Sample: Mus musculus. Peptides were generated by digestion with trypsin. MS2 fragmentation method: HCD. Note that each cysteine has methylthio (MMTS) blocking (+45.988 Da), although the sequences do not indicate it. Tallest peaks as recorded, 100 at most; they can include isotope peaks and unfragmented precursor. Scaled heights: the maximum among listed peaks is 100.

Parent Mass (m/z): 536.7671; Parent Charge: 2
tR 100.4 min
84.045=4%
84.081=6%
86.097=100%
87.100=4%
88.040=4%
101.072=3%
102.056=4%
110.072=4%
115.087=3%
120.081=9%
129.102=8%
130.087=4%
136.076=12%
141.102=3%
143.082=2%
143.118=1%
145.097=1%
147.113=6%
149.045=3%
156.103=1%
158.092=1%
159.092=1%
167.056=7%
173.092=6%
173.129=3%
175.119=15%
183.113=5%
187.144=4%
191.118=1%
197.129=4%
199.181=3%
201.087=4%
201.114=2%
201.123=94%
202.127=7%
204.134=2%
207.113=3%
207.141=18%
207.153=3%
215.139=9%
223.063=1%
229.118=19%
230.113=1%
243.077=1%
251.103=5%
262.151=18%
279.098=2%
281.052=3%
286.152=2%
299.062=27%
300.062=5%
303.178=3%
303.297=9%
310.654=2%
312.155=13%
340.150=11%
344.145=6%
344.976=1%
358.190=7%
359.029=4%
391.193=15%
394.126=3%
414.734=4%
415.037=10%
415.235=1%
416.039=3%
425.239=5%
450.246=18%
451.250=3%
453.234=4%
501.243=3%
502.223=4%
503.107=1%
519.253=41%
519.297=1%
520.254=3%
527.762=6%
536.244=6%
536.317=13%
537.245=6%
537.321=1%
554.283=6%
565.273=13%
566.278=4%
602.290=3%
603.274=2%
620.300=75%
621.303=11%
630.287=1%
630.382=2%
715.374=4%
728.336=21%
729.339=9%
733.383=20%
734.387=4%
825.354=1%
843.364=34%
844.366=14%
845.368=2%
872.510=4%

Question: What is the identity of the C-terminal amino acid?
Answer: Arginine, symbol R.

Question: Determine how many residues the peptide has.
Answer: The peptide has 9 residues.

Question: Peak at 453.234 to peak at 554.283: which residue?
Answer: Measured gap 101.049 versus residue mass 101.048: a match to threonine (T).

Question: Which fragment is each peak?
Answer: 175.12 -> y1 +R, 262.15 -> y2 +S, 391.19 -> y3 +E, 519.25 -> y4 +Q, 620.30 -> y5 +T, 310.65 -> y5^2, 733.38 -> y6 +L, 340.15 -> b3 +[Gln->pyro-Glu]-QDI, 453.23 -> b4 +L, 554.28 -> b5 +T, 158.09 -> y1-NH3, 501.24 -> y4-H2O, 502.22 -> y4-NH3, 602.29 -> y5-H2O, 603.27 -> y5-NH3, 715.37 -> y6-H2O, 358.19 -> y6-H2O^2, 414.73 -> y7-H2O^2, 84.05 -> a1, 312.16 -> a3, 425.24 -> a4, 527.76 -> precursor-H2O^2, 187.14 -> internal LT-CO, 197.13 -> internal LT-H2O, 201.12 -> internal DI-CO, 215.14 -> internal LT, 229.12 -> internal DI, 230.11 -> internal TQ, 86.10 -> imm L/I, 88.04 -> imm D, 101.07 -> imm Q, 102.06 -> imm E, 87.10 -> imm L/I isotope, 202.13 -> internal DI-CO isotope, 415.24 -> y7-H2O^2 isotope, 520.25 -> y4 isotope, 621.30 -> y5 isotope, 734.39 -> y6 isotope

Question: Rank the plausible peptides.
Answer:
1. [Gln->pyro-Glu]-QDILTQESR [99%]

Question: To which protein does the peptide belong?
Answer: Nuclear receptor corepressor 1 (Ncor1, Q60974), residues 1368 to 1376.

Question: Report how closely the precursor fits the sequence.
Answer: Calculated m/z: 536.7671; error: 0.0 ppm.

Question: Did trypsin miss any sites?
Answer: No missed sites.

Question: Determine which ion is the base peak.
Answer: Identity of m/z 86.097: imm L/I - the immonium ion of leucine or isoleucine.